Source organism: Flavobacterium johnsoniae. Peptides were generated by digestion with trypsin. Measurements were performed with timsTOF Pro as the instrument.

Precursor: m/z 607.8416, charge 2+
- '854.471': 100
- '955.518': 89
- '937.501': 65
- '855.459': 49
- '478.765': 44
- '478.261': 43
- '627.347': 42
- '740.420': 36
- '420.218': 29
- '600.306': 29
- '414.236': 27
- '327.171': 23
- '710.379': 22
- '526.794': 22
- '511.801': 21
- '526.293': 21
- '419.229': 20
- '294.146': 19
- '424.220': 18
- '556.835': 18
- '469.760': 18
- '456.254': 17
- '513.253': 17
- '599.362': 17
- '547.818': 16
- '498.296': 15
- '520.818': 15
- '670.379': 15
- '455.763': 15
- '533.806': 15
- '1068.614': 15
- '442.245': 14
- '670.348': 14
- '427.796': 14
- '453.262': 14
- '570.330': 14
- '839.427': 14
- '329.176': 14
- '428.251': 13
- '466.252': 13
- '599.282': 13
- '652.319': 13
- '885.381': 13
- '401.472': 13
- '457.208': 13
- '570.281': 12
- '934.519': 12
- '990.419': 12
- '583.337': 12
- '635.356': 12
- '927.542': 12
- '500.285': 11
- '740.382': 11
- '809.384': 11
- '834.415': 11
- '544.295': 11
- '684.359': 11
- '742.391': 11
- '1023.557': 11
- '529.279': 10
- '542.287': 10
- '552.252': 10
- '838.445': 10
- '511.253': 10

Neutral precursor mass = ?
By the relation M = (m/z − 1.00728) × 2, M is 1213.669 Da.

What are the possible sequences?
VKDANVINTIAG
Confidence: 99%

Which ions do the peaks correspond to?
854.471 = b8, 955.518 = b9, 937.501 = b9-H2O, 855.459 = y9-NH3, 478.765 = b9++ isotope, 478.261 = b9++, 627.347 = b6, 740.420 = b7, 414.236 = b4, 526.794 = b10-NH3++ isotope, 526.293 = b10-NH3++, 419.229 = b8-NH3++, 469.760 = b9-NH3++, 670.379 = y7-NH3, 1068.614 = b10, 570.330 = b11++, 428.251 = int. VINT, 511.253 = b5-NH3

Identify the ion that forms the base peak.
The ion at m/z 854.471 is b8, corresponding to the first 8 residues (VKDANVIN), charge 1+.

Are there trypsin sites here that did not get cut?
n = 1; after K2.